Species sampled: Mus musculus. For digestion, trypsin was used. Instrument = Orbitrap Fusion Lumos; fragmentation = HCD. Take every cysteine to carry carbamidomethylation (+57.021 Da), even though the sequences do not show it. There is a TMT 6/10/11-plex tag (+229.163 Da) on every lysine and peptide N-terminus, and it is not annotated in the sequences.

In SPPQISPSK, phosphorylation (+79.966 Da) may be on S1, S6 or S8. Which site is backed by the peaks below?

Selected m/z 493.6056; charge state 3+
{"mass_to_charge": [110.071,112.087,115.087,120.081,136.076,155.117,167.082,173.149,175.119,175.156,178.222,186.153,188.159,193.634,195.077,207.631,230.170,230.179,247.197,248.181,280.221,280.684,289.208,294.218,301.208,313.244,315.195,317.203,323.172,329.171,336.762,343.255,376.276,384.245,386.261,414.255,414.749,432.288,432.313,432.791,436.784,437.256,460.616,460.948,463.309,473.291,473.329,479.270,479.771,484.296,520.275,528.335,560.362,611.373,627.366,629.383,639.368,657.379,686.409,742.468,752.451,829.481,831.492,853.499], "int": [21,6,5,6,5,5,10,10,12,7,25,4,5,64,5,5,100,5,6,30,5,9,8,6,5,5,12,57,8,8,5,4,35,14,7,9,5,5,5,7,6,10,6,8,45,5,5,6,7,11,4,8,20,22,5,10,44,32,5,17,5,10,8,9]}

Assigned site S6: SPPQIS(+79.97)PSK. The modification must be on S6, not on S8, to fit y3++ at 280.684, y2+ at 463.309 and y3+ at 560.362. Fits S6, not S1: b1+ at 317.203, b2+ at 414.255 and b4+ at 639.368.

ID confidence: near certain
Matched peaks: 376.28 is y1+ +K, 463.31 is y2+ +S, 560.36 is y3+ +P, 280.68 is y3++, 317.20 is b1+ +S, 414.26 is b2+ +P, 639.37 is b4+ +PQ, 752.45 is b5+ +I, 629.38 is y4-H3PO4+, 315.20 is y4-H3PO4++, 742.47 is y5-H3PO4+, 484.30 is y7-H3PO4++, 289.21 is a1+, 386.26 is a2+, 611.37 is a4+, 460.95 is prec-H3PO4+++, 323.17 is int. PPQ, 230.17 is intact tag